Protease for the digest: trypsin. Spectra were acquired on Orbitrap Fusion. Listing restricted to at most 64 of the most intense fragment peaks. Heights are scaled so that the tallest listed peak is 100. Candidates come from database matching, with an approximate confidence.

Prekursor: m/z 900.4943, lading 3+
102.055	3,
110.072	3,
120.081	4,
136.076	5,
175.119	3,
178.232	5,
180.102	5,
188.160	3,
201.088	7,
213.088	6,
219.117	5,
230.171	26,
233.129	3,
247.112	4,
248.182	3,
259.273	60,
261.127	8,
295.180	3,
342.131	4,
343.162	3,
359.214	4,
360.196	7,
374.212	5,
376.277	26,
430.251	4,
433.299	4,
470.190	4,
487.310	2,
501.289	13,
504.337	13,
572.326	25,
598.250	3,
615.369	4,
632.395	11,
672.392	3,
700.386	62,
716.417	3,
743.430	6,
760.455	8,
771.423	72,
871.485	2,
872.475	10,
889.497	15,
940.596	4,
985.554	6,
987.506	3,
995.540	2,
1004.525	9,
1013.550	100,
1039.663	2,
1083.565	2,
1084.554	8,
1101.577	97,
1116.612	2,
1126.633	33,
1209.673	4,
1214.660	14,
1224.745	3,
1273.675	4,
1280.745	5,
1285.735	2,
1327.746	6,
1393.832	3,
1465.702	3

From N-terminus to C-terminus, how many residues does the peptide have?
Length: 20 residues.

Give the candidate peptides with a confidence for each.
(+229.16)-EAAAQAEIIM(+15.99)VLLPDEQQQK(+229.16) (0.99)

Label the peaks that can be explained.
376.277 y1, 504.337 y2, 632.395 y3, 760.455 y4, 889.497 y5, 1004.525 y6, 1101.577 y7, 1214.660 y8, 1327.746 y9, 359.214 b1, 430.251 b2, 501.289 b3, 572.326 b4, 700.386 b5, 771.423 b6, 1013.550 b8, 1126.633 b9, 1273.675 b10, 487.310 y2-NH3, 615.369 y3-NH3, 743.430 y4-NH3, 871.485 y5-H2O, 872.475 y5-NH3, 987.506 y6-NH3, 1083.565 y7-H2O, 1084.554 y7-NH3, 995.540 b8-H2O, 1209.673 b10-CH4SO, 672.392 a5, 985.554 a8, 201.088 internal-AE, 213.088 internal-PD, 219.117 internal-M(+15.99)V-CO, 247.112 internal-M(+15.99)V, 261.127 internal-IM(+15.99), 342.131 internal-PDE, 360.196 internal-IM(+15.99)V, 374.212 internal-IIM(+15.99), 470.190 internal-PDEQ, 598.250 internal-PDEQQ, 102.055 imm E, 230.171 cleaved tag